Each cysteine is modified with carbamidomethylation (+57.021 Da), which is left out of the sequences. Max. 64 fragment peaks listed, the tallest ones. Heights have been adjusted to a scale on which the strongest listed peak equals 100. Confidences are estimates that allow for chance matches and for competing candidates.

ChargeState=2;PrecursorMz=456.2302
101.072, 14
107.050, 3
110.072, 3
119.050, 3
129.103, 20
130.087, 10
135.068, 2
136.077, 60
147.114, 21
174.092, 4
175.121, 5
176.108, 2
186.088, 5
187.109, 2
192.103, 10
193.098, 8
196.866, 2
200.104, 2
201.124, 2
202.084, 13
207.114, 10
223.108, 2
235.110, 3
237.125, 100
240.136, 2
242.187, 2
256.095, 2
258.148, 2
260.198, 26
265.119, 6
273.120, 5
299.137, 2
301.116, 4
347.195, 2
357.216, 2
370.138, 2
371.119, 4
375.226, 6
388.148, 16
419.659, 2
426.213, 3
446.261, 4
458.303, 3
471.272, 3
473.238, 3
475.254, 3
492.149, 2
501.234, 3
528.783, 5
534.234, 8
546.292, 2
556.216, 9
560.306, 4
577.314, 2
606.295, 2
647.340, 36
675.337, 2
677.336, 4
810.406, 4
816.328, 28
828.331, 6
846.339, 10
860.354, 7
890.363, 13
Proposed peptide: TYSNADLK (prob. 99%)
PTMs: none
Calculated mass: 910.4396 Da
Matched intensity: 62%
Bond coverage: 7 of 7
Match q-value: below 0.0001
Source protein: Meiotic sister chromatid recombination protein 1 (CAALFM_CR09140CA, A0A1D8PTW2)
Location: 702-709
Species: Candida albicans
Order not fixed by the main ion series: none
Peak labels: y1-H2O = 129.103, y1-NH3 = 130.087, immonium Y = 136.077, y1 = 147.114, int(NA) = 186.088, int(SN) = 202.084, a2 = 237.125, y2-H2O = 242.187, y2 = 260.198, b2 = 265.119, int(SNA) = 273.120, int(NAD) = 301.116, y3-H2O = 357.216, y3 = 375.226, int(SNAD) = 388.148, y4 = 446.261, y5 = 560.306, y6 = 647.340, y7 = 810.406
Probable co-eluting peptide: YAAMGAAEK/2 at m/z 456.22, with b2 = 235.110, y3 = 347.195, y5 = 475.254, y6 = 606.295, y7 = 677.336

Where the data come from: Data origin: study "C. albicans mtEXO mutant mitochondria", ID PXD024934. Organism(s): Candida albicans. The sample: material: isolated mitochondria; extract: FASP trypsin digest. Protease for the digest: trypsin. MS instrument: LTQ Orbitrap Elite | fragmentation: HCD.